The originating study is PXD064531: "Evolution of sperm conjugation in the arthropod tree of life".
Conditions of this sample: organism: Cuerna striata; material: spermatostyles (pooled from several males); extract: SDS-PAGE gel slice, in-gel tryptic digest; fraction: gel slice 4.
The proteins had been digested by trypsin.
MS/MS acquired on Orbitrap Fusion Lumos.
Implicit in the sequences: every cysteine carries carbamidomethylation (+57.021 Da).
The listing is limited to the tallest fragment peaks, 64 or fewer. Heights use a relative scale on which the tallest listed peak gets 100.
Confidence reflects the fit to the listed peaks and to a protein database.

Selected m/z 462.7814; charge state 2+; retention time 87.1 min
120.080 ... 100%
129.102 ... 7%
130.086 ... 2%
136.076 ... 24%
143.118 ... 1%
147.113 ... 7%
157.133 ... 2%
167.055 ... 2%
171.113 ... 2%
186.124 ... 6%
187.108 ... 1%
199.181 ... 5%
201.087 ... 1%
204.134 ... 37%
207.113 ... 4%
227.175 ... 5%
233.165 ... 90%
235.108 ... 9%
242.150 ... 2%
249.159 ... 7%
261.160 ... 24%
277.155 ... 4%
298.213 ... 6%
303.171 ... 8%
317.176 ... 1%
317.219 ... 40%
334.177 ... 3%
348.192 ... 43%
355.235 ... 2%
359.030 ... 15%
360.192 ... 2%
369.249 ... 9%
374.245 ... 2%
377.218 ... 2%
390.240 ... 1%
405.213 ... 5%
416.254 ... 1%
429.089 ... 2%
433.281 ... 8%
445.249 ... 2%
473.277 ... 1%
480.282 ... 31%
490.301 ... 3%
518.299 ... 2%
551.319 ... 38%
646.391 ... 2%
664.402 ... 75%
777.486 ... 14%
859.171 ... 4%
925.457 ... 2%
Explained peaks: 120.080 [immonium F], 129.102 [y1-18], 130.086 [y1-17], 136.076 [immonium Y], 143.118 [internal-LG-28], 147.113 [y1], 171.113 [internal-LG], 186.124 [y2-18], 187.108 [y2-17], 199.181 [internal-LL-28], 204.134 [y2], 207.113 [internal-AY-28], 227.175 [internal-LL], 233.165 [a2], 235.108 [internal-AY], 249.159 [internal-YL-28], 261.160 [b2], 277.155 [internal-YL], 298.213 [internal-LLA], 317.219 [y3], 334.177 [internal-YLG], 348.192 [internal-LAY], 374.245 [b3], 405.213 [internal-AYLG], 480.282 [y4], 551.319 [y5], 664.402 [y6], 777.486 [y7]
Ranked matches:
#1 FLLAYLGK | secure
Mods: none; Molecular formula: C47H73N9O10; Calculated monoisotopic mass: 923.5480 Da; Precursor error: +0.2 ppm; Share of listed intensity explained: 89%; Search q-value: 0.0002; Neutral mass: 923.548 Da; Order not fixed by the main ion series: none